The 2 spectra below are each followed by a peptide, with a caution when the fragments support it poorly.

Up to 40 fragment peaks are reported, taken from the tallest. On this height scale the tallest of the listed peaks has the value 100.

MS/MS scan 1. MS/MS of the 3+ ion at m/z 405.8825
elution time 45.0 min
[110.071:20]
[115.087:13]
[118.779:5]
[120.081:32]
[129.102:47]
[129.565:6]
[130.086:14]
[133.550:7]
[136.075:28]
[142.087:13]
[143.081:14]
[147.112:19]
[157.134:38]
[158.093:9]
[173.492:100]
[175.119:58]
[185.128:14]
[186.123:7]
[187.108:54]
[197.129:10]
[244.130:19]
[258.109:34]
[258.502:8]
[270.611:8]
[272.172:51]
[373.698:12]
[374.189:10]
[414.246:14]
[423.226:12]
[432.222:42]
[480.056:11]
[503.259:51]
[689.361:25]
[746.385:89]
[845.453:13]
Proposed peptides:
1) LAADVGK[+58.0055]AGAER, probability 0.75
2) anything else, probability 0.25
Peaks accounted for: 157.13 = a2+ | 158.09 = y1-NH3+ | 175.12 = y1+ | 185.13 = b2+ | 258.11 = AAD internal | 373.70 = y7++ | 423.23 = y8++ | 432.22 = y4+ | 503.26 = y5+ | 689.36 = y6+ | 746.39 = y7+ | 845.45 = y8+

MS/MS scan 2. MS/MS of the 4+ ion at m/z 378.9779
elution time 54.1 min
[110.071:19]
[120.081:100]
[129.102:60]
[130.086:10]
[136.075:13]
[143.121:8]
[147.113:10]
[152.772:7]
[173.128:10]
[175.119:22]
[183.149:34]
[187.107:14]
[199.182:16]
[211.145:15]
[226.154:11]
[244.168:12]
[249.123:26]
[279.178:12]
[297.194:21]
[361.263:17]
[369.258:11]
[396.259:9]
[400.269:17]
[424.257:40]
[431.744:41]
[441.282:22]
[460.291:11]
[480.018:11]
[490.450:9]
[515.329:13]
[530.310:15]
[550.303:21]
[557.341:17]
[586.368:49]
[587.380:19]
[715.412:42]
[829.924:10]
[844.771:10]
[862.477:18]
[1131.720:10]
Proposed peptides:
1) KVVNPLFEK[+58.0055]RPK, probability 0.75
2) anything else, probability 0.25
Peaks accounted for: 120.08 = F immonium | 129.10 = y1-H2O+ | 130.09 = y1-NH3+ | 147.11 = y1+ | 211.15 = b2-NH3+ | 226.15 = y2-H2O+ | 244.17 = y2+ | 400.27 = y3+ | 424.26 = b4-NH3+ | 431.74 = y6++ | 441.28 = b4+ | 586.37 = y4+ | 715.41 = y5+ | 862.48 = y6+

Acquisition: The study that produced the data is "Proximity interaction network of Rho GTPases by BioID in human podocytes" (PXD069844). The specimen is from Homo sapiens. BioID proximity labelling in immortalized human podocytes with BirA-tagged RhoA, Rac1 and Cdc42 baits. Baits cover wild-type, nucleotide-free and constitutively active forms to map interactors of each nucleotide state. Protease: trypsin. The mass spectrometer used for acquisition was Orbitrap Fusion.